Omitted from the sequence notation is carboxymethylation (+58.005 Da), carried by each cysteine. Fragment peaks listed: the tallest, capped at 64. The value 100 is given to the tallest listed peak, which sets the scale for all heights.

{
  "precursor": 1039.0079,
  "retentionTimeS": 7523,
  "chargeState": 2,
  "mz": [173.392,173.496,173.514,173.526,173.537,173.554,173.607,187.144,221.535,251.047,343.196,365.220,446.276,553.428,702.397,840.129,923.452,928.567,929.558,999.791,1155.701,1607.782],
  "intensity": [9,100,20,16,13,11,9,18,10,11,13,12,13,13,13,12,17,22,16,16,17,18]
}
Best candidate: TIQQCCENILLNAAWLK
Certainty: 90%
Mods: only the fixed ones; Elemental formula: C90H145N23O29S2; Calculated monoisotopic mass: 2076.0020 Da; Share of listed intensity explained: 24%; Cleavages seen: 5 of 16; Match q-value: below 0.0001; Neutral mass: 2076.001 Da
Assigned peaks:
187.144,a2
343.196,b3
446.276,y3
702.397,y6
928.567,y8
1155.701,y10

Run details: Organism of origin: Sus scrofa. The sample: material: vocal fold; treatment: native (not decellularized). Proteolysis: trypsin. Tandem mass spectra were obtained on Orbitrap Fusion.